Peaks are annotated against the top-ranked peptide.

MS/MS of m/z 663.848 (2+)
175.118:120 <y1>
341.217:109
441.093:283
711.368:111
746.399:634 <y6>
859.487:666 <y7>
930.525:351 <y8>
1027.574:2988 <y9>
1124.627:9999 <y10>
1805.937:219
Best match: SDPPAIEESLLR
Confidence: very strong
Molecular formula: C57H95N15O21 | Monoisotopic mass: 1325.6827 Da | Intensity explained: 95% | Bonds covered: 6 of 11 | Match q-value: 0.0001 | Neutral mass: 1325.681 Da

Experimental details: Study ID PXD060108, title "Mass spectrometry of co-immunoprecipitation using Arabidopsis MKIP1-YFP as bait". This sample is of Arabidopsis thaliana origin. Sample details: strain: Col-0; extract: anti-YFP co-immunoprecipitate. The protease used was trypsin. The instrument was Q Exactive. Processing: isotope clusters collapsed and converted to charge 1; other peaks left as measured.